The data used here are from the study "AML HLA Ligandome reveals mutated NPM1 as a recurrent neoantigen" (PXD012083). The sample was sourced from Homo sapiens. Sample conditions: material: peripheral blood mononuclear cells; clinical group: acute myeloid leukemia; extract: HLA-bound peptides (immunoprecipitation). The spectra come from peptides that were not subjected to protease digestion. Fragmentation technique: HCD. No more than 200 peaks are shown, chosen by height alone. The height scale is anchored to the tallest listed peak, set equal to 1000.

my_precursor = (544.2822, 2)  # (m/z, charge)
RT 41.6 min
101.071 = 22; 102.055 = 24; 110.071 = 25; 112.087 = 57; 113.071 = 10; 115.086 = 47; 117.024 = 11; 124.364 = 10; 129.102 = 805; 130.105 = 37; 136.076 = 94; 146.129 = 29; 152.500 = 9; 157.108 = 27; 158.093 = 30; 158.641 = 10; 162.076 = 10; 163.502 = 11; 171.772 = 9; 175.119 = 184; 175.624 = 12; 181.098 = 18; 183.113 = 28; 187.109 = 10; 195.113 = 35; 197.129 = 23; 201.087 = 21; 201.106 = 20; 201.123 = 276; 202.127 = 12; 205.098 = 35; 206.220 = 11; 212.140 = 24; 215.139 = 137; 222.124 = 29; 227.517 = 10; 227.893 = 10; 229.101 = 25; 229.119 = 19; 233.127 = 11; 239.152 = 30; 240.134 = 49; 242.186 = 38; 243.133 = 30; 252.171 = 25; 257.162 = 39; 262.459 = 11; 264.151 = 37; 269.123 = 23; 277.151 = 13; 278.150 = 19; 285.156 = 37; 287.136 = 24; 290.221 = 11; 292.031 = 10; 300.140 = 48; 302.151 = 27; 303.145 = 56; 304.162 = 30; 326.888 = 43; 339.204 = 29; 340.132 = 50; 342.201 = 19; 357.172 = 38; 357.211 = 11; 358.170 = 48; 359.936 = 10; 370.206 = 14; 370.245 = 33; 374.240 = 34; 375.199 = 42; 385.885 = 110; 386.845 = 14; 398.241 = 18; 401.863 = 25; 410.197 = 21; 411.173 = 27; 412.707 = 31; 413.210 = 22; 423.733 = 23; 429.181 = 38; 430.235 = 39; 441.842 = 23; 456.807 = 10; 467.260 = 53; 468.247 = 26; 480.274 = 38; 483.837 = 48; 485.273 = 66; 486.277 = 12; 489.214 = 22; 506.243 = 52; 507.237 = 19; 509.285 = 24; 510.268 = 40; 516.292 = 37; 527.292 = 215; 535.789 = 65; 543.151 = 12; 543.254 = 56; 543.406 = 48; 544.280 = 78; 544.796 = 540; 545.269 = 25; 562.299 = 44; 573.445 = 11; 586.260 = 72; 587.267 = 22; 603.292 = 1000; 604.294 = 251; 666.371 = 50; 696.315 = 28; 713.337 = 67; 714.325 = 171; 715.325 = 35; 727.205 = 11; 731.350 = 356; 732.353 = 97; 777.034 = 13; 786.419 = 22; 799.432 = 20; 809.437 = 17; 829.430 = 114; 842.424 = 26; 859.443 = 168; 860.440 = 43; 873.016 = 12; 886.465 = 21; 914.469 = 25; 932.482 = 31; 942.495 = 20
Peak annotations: 175.119 [y1], 304.162 [y2], 375.199 [y3], 506.243 [y4], 603.292 [y5], 302.151 [y5^2], 731.350 [y6], 859.443 [y7], 229.119 [b2], 357.211 [b3], 485.273 [b4], 157.108 [y1-H2O], 158.093 [y1-NH3], 287.136 [y2-NH3], 358.170 [y3-NH3], 489.214 [y4-NH3], 586.260 [y5-NH3], 713.337 [y6-H2O], 714.325 [y6-NH3], 357.172 [y6-H2O^2], 842.424 [y7-NH3], 339.204 [b3-H2O], 467.260 [b4-H2O], 468.247 [b4-NH3], 201.123 [a2], 544.280 [precursor^2], 201.087 [AE internal], 201.106 [PM-CO internal], 229.101 [PM internal], 242.186 [LK internal], 257.162 [KQ internal], 300.140 [PMA internal], 370.245 [LKQ internal], 429.181 [PMAE internal], 101.071 [imm(Q)], 102.055 [imm(E)], 112.087 [imm(R-NH3)], 202.127 [a2 isotope], 486.277 [b4 isotope], 587.267 [y5-NH3 isotope], 604.294 [y5 isotope], 715.325 [y6-NH3 isotope], 732.353 [y6 isotope], 860.440 [y7 isotope]
Matches:
1. DLKQPMAER (confident, 99%)
Explained intensity: 49% | Backbone bonds with an ion: 7 of 8 | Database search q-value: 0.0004 | Protein's organism: Homo sapiens